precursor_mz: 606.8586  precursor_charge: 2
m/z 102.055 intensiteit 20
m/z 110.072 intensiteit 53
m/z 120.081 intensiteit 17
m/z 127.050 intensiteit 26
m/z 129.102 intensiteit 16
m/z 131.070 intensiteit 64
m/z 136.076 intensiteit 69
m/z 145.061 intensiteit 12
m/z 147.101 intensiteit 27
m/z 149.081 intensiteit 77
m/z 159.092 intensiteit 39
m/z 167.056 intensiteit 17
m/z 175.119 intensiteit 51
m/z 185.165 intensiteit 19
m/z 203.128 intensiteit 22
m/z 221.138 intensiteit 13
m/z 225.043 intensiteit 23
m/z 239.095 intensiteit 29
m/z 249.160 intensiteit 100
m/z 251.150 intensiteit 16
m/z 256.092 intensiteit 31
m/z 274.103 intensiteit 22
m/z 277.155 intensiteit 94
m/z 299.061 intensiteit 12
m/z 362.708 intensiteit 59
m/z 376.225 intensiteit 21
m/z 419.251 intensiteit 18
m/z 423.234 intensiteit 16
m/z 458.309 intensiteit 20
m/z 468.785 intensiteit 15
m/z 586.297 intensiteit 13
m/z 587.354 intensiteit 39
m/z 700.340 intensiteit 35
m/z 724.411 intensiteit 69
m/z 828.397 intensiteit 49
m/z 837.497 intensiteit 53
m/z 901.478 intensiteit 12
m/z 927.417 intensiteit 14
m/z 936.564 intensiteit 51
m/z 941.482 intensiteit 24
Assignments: 175.119 y1 | 458.309 y4 | 587.354 y5 | 724.411 y6 | 362.708 y6^2+ | 837.497 y7 | 419.251 y7^2+ | 936.564 y8 | 468.785 y8^2+ | 277.155 b2 | 376.225 b3 | 249.160 a2 | 251.150 int. LH | 102.055 Imm-E | 110.072 Imm-H | 136.076 Imm-Y
Top hit: YIVLHEAVLR
ID confidence: 99%
Modified residues: none; Elemental formula: C57H93N15O14; Precursor error: +0.0 ppm; Bond coverage: 6 of 9; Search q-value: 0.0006; Precursor neutral mass: 1211.703 Da; Order not fixed by the main ion series: Y1-I2, A7-L9
Probably mixed in: GSELQNYFTR (2+), giving 145.061 b2 | 274.103 b3 | 423.234 y3 | 586.297 y4 | 700.340 y5 | 828.397 y6 | 941.482 y7

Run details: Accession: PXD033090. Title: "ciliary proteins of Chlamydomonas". The analysed material came from Chlamydomonas reinhardtii. Conditions of this sample: strain: 21gr (CC-1690, mt+); genotype: wild type; material: cilia. Cleavage enzyme: trypsin. The spectra come from Q Exactive HF, and fragmentation was by HCD.